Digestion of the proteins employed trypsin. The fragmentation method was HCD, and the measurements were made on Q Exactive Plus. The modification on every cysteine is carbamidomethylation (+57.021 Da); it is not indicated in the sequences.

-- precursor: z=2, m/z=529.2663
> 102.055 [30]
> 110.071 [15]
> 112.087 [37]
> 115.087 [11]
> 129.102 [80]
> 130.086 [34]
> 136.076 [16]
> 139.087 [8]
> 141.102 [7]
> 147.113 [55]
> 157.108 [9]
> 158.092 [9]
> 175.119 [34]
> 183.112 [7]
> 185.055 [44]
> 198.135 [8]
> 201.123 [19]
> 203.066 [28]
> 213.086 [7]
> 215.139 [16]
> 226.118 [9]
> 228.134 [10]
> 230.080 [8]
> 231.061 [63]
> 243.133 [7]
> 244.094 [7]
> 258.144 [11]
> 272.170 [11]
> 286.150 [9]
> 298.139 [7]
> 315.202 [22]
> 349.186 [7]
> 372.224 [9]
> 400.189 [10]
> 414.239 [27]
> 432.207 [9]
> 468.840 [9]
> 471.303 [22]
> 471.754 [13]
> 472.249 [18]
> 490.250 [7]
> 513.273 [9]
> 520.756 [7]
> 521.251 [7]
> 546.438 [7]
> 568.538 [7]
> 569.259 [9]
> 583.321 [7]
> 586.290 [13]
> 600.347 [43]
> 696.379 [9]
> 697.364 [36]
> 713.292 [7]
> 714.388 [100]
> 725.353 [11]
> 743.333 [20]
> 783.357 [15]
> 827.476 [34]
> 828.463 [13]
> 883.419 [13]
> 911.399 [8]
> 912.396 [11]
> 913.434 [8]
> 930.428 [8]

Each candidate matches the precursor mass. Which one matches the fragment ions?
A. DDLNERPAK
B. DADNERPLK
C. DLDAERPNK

A, DDLNERPAK.

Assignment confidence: 0.99
What each peak is: 102.055 (immonium E), 112.087 (immonium R-NH3), 129.102 (y1-H2O), 130.086 (y1-NH3), 147.113 (y1), 201.123 (y2-NH3), 203.066 (a2), 228.134 (int LN), 231.061 (b2), 244.094 (int NE), 286.150 (int ER), 315.202 (y3), 349.186 (y6-NH3++), 414.239 (y7++), 471.303 (y4), 471.754 (y8++), 520.756 (precursor-NH3++), 583.321 (y5-NH3), 600.347 (y5), 696.379 (y6-H2O), 697.364 (y6-NH3), 714.388 (y6), 743.333 (b6), 827.476 (y7)